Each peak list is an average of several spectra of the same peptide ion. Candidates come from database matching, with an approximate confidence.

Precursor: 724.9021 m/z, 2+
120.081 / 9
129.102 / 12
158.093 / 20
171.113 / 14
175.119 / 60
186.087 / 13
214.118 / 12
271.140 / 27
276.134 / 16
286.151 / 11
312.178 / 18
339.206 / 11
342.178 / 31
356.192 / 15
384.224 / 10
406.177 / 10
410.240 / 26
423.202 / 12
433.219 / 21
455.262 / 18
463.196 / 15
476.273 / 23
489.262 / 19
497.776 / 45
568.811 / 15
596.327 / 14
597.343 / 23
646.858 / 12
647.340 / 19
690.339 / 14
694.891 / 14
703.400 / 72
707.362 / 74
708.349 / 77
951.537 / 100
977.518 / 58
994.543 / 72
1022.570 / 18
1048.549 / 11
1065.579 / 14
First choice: IGVNAPK[Carbamyl]EVSVHR, almost certain, 98%
Mods: carbamylation on K7 | Calculated mass: 1447.7896 Da | Bond coverage: 6 of 12 | Residues the ladder does not order: I1-G2, V3-N4, P6-E8, V9-V11
What each peak is:
120.081 / 9 "?"
129.102 / 12 "?"
158.093 / 20 "y1-NH3"
171.113 / 14 "b2"
175.119 / 60 "y1"
186.087 / 13 "internal NA"
214.118 / 12 "internal VN"
271.140 / 27 "internal GVN"
276.134 / 16 "?"
286.151 / 11 "?"
312.178 / 18 "y2"
339.206 / 11 "?"
342.178 / 31 "internal GVNA"
356.192 / 15 "?"
384.224 / 10 "b4"
406.177 / 10 "?"
410.240 / 26 "?"
423.202 / 12 "?"
433.219 / 21 "?"
455.262 / 18 "b5"
463.196 / 15 "?"
476.273 / 23 "?"
489.262 / 19 "y8-NH3++"
497.776 / 45 "y8++"
568.811 / 15 "?"
596.327 / 14 "?"
597.343 / 23 "y5"
646.858 / 12 "?"
647.340 / 19 "?"
690.339 / 14 "?"
694.891 / 14 "?"
703.400 / 72 "?"
707.362 / 74 "?"
708.349 / 77 "?"
951.537 / 100 "?"
977.518 / 58 "y8-NH3"
994.543 / 72 "y8"
1022.570 / 18 "?"
1048.549 / 11 "y9-NH3"
1065.579 / 14 "y9"

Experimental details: Source organism: Escherichia coli. Fragmentation was carried out by HCD.